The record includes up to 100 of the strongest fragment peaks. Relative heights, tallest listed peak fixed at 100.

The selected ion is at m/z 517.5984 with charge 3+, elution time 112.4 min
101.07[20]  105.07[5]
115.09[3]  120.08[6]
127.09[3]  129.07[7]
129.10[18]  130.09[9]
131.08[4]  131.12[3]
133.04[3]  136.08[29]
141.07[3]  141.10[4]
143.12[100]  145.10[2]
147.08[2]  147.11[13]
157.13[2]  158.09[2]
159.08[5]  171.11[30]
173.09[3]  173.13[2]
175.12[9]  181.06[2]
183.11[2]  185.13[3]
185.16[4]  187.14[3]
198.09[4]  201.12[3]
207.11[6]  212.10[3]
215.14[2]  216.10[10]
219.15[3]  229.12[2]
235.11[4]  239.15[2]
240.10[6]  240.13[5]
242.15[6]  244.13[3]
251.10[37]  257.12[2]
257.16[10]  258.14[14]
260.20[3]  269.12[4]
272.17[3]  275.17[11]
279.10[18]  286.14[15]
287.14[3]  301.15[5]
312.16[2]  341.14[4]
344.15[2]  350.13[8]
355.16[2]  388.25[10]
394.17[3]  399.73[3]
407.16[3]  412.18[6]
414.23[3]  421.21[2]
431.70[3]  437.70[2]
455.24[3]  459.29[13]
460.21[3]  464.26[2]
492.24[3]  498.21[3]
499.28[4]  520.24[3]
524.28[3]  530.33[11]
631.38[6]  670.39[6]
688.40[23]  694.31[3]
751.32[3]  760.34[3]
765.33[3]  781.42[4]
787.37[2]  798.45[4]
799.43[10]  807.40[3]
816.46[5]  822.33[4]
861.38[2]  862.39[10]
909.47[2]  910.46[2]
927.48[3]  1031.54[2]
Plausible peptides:
1. GLDYASQQGTAALQK: 0.99
Mods: none; Formula: C66H107N19O24; Bonds covered: 11 of 14; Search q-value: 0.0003; Protein's organism: Homo sapiens; Observed mass: 1549.773 Da; Order not fixed by the main ion series: G1-L2, Y4-A5, S6-Q7
Ions assigned: 147.11: y_1 +K | 275.17: y_2 +Q | 388.25: y_3 +L | 459.29: y_4 +A | 530.33: y_5 +A | 631.38: y_6 +T | 688.40: y_7 +G | 816.46: y_8 +Q | 1031.54: y_10 +SQ | 171.11: b_2 +GL | 286.14: b_3 +D | 520.24: b_5 +YA | 129.10: y_1-H2O | 130.09: y_1-NH3 | 257.16: y_2-H2O | 670.39: y_7-H2O | 798.45: y_8-H2O | 799.43: y_8-NH3 | 399.73: y_8-H2O++ | 927.48: y_9-NH3 | 143.12: a_2 | 258.14: a_3 | 492.24: a_5 | 131.08: int(AS-CO) | 141.07: int(AS-H2O) | 145.10: int(TA-CO) | 157.13: int(AL-CO) | 159.08: int(AS) | 173.09: int(TA) | 185.13: int(AL) | 198.09: int(SQ-H2O) | 201.12: int(LD-CO) | 207.11: int(YA-CO) | 216.10: int(SQ) | 229.12: int(LD) | 235.11: int(YA) | 242.15: int(LQ) | 244.13: int(TAA) | 251.10: int(DY-CO) | 257.12: int(QQ) | 269.12: int(ASQ-H2O) | 279.10: int(DY) | 287.14: int(ASQ) | 301.15: int(GTAA) | 344.15: int(SQQ) | 350.13: int(DYA) | 101.07: imm. Q | 136.08: imm. Y

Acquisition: Species listed for the study: Mycobacterium tuberculosis and Homo sapiens. The sample: extract: FASP tryptic digest. The protease here was trypsin. Acquisition: HCD on Q Exactive.